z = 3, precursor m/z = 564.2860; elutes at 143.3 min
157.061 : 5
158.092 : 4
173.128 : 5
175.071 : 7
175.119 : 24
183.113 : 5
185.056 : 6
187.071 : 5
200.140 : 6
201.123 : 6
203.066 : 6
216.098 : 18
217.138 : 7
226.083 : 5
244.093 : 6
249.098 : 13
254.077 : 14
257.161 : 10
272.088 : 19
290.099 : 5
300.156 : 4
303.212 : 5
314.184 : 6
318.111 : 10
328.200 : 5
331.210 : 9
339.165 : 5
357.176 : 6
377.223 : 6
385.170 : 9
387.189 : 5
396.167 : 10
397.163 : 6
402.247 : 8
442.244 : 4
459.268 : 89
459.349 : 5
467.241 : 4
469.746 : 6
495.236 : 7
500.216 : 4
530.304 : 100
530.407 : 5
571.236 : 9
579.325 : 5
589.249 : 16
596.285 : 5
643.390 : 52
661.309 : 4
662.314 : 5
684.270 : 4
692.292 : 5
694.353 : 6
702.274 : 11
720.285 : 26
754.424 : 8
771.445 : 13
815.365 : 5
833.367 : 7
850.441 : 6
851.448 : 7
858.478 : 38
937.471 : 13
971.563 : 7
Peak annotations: 175.119 = y1 | 331.210 = y3 | 402.247 = y4 | 459.268 = y5 | 530.304 = y6 | 643.390 = y7 | 771.445 = y8 | 858.478 = y9 | 971.563 = y10 | 203.066 = b2 | 290.099 = b3 | 589.249 = b6 | 720.285 = b7 | 833.367 = b8 | 158.092 = y1-17 | 257.161 = y2-17 | 314.184 = y3-17 | 442.244 = y5-17 | 754.424 = y8-17 | 185.056 = b2-18 | 272.088 = b3-18 | 385.170 = b4-18 | 571.236 = b6-18 | 702.274 = b7-18 | 815.365 = b8-18 | 175.071 = a2 | 692.292 = a7 | 173.128 = internal SL-28 | 183.113 = internal SL-18 | 187.071 = internal GE | 201.123 = internal SL | 216.098 = internal SQ | 300.156 = internal LGE | 318.111 = internal GEM | 387.189 = internal SLGE
Potential peptides: {"N(+0.98)SSLGEMISQLAGAGVR": "secure"}
PTMs: deamidation on N1
Mass error: +0.3 ppm
Cleavages seen: 12 of 16
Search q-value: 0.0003
Taxon: Cupriavidus metallidurans
Residues whose order the peaks leave open: N1-S2, L4-E6, G15-V16

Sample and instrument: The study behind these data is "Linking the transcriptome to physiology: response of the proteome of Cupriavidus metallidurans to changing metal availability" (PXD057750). The sample was sourced from Cupriavidus metallidurans CH34. Conditions of this sample: medium: Tris-buffered mineral salt medium with sodium gluconate. Digestion: trypsin. Fragmentation was carried out by HCD, with Orbitrap Exploris 480 as the instrument.